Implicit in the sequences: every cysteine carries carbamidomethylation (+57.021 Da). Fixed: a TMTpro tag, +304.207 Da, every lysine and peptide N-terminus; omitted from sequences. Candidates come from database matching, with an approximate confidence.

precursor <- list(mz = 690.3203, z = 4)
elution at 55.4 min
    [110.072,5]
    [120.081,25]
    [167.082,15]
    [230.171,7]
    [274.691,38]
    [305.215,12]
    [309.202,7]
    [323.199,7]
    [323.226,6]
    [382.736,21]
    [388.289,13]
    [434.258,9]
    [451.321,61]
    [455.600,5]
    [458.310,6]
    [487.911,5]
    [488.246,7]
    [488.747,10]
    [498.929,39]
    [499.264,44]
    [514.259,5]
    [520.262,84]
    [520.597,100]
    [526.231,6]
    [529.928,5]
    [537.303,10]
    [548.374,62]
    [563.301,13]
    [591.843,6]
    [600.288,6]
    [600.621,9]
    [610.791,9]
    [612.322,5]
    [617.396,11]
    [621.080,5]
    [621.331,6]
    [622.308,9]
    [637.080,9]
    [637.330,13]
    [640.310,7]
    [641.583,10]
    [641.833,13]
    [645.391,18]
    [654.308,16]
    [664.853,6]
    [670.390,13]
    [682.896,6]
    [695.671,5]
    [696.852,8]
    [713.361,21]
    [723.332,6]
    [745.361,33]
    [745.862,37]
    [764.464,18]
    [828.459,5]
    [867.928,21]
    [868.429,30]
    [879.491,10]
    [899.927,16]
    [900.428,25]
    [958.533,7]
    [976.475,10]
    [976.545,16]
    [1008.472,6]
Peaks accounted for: y1 = 451.321; y2 = 548.374; y2^2 = 274.691; b1 = 434.258; b2 = 563.301; b3 = 723.332; b5^2 = 488.747; b7^2 = 610.791; b8^2 = 654.308; y3-H3PO4 = 617.396; y3-H3PO4^2 = 309.202; y4-H3PO4 = 764.464; y4-H3PO4^2 = 382.736; y5-H3PO4 = 879.491; y6-H3PO4 = 976.545; y7-H3PO4^2 = 537.303; b10-H3PO4^2 = 745.361; b13-H3PO4^2 = 899.927; immonium F = 120.081; whole tag = 305.215; b10-H3PO4^2 M+1 = 745.862; b13-H3PO4^2 M+1 = 900.428
Candidates, best first:
1) EECPRPM[Oxidation]SIS[Phospho]PPDFS[Phospho]PK (98%)
Calculated mass: 2757.2442 Da; Precursor mass error: +2.9 ppm; Explained intensity: 43%; Backbone bonds with an ion: 8 of 16; Observed mass: 2757.252 Da; Order not fixed by the main ion series: P4-R5, P6-M7, I9-S15

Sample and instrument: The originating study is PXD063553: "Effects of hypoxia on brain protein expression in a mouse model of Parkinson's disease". The material is from Mus musculus. The study tests whether chronic continuous hypoxia (11% oxygen) prevents neurodegeneration in a mouse Parkinson's disease model made by intrastriatal injection of alpha-synuclein preformed fibrils, with alpha-synuclein monomer as the control. Substantia nigra proteomes and phosphoproteomes from four groups (monomer or fibril injection, each under normoxia or hypoxia) were quantified by TMTpro multiplexing. Protease for the digest: trypsin. Fragmentation | HCD.